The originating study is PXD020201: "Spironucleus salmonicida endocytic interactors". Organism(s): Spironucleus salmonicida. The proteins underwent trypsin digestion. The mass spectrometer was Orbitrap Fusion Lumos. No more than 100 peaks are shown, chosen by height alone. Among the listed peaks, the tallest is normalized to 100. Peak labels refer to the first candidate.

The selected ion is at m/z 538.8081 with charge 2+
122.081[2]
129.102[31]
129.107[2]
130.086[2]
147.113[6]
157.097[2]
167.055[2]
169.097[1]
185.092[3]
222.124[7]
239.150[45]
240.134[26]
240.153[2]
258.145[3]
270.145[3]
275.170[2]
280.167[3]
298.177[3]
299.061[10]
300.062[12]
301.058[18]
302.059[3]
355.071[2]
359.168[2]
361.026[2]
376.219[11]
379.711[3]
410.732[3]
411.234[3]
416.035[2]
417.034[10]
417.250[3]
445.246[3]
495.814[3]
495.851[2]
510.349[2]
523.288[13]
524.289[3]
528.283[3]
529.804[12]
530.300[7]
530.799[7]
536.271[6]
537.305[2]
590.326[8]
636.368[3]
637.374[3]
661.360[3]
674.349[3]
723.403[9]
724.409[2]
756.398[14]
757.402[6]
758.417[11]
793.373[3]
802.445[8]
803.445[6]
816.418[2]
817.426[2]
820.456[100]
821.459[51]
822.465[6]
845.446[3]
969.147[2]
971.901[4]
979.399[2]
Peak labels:
mz,ion
147.11,y1
275.17,y2
376.22,y3
523.29,y4
636.37,y5
723.40,y6
820.46,y7
410.73,y7^2
802.45,b7
129.10,y1-H2O
130.09,y1-NH3
258.15,y2-NH3
239.15,b2-H2O
240.13,b2-NH3
529.80,p-H2O^2
157.10,int PS-CO
185.09,int PS
280.17,int PSI-H2O
298.18,int PSI
445.25,int PSIF
674.35,int PSIFTQ
240.15,b2-H2O+i
411.23,y7^2+i
524.29,y4+i
637.37,y5+i
724.41,y6+i
803.45,b7+i
821.46,y7+i
822.47,y7+2i
Assignment: QKPSIFTQK
P(correct): 99%
Molecular formula: C49H81N13O14
Monoisotopic mass: 1075.6026 Da
Intensity explained: 67%
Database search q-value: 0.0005
Neutral mass: 1075.602 Da
Stretches of unproven order: Q1-K2